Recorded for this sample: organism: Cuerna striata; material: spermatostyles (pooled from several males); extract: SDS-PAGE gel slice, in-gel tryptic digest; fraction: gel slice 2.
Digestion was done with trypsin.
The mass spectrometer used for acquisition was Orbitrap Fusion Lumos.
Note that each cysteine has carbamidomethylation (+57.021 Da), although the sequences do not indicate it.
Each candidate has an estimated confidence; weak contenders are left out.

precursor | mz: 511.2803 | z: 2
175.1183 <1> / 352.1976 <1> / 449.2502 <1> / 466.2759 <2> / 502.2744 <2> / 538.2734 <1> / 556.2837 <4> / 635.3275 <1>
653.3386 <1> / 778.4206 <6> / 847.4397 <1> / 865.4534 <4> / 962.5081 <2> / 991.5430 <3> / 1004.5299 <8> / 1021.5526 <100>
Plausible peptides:
1. RSPGASPPPR	near certain
Modifications: none; Monoisotopic mass: 1020.5465 Da; Explained intensity: 91%; Backbone bonds with an ion: 5 of 9; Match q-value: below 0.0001; Neutral mass: 1020.546 Da
Ions assigned: y1 175.1183, y4 466.2759, y8 778.4206, y9 865.4534, b6 556.2837, b7 653.3386, b9 847.4397, y3-NH3 352.1976, y4-NH3 449.2502, b6-H2O 538.2734, b7-H2O 635.3275, precursor-H2O^2+ 502.2744, precursor 1021.5526